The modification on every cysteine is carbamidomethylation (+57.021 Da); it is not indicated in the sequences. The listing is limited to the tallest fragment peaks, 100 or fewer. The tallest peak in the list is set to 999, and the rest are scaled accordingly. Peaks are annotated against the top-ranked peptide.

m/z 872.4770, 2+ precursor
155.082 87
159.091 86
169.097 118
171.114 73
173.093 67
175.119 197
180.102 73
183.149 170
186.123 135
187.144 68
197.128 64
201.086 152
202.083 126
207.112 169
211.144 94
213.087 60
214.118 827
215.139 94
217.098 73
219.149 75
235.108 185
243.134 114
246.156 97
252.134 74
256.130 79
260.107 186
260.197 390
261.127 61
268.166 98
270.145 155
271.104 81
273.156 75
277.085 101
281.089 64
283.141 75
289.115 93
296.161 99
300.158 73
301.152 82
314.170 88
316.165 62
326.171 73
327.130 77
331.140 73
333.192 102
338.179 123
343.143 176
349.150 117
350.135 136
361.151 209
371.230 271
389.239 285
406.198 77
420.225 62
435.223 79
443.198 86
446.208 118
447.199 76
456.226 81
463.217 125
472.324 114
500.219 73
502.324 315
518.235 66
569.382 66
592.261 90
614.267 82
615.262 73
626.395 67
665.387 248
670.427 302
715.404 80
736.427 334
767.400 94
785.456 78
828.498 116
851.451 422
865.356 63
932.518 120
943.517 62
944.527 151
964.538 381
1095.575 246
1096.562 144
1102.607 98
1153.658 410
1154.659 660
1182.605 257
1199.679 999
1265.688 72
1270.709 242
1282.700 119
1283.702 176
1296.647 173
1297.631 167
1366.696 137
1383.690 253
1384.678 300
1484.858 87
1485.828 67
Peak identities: y1 175.12, y2 246.16, b2 260.11, b3-H2O 343.14, b3 361.15, b4-H2O 456.23, y4 472.32, y5 569.38, y6 670.43, y7 785.46, y8 932.52, y10 1102.61, y11 1199.68, y12 1270.71, y14 1484.86
Plausible peptides:
* VCTIAPGLFDTPLLAR 0.99
Chemical formula: C79H130N20O22S | Precursor mass error: +0.3 ppm | Cleavages seen: 12 of 15 | Organism: Cupriavidus metallidurans | Order not shown by the fragments: V1-C2, G7-L8
Looks chimeric with: GGVFSNSMLDAYIELK (2+), giving b3 214.12, y2 260.20, y3 389.24, y4 502.32, y5 665.39, y6 736.43, y7 851.45, y8 964.54, y9 1095.58, y10 1182.61, y11 1296.65, y12 1383.69

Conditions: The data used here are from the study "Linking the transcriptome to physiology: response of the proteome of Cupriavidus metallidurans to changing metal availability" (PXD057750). Sample source (organism): Cupriavidus metallidurans CH34. Recorded for this sample: medium: Tris-buffered mineral salt medium with sodium gluconate. Proteins were proteolysed with trypsin. Instrument and fragmentation method: Orbitrap Exploris 480, HCD.